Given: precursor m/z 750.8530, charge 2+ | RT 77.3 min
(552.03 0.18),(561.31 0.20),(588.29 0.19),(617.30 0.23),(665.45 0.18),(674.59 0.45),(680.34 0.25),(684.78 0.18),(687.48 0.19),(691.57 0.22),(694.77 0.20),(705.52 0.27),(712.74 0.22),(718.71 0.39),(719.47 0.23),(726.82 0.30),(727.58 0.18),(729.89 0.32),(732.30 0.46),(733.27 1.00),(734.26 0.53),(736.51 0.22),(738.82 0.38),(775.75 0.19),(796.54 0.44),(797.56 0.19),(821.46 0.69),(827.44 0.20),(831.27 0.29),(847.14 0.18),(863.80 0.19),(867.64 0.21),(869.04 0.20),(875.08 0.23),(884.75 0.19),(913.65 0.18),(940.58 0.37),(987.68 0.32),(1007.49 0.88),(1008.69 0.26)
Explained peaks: 561.31 [y(5)+], 674.59 [y(6)+], 680.34 [b(5)+], 821.46 [y(7)+], 827.44 [b(6)+], 940.58 [b(7)+], 1007.49 [y(8)+], 1008.69 [y(8)+ iso1]
Candidates: {"DSYQWFLDEGLK": "fairly high, 90%"}
Modified residues: none
Formula: C70H97N15O22
Error: -1.2 ppm
Intensity explained: 27%
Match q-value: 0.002
Protein match: DNA-directed RNA polymerase subunit beta (rpoB, C6LGX4)
Position in protein: 37-48
Protein's organism: Marvinbryantia formatexigens
Measured neutral mass: 1499.691 Da

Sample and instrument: Seven gut bacterial species were grown in YCFA medium with wheat straw fiber or fructose as single cultures, pairwise cultures and four-member consortia to test how community partners reshape each species' proteome. Cell pellets and culture supernatants were profiled by GeLC-MS/MS or fractionated shotgun proteomics. Proteolytic enzyme: trypsin. Fragmentation method: CID. The fragment scans are low resolution (about ±0.5 m/z).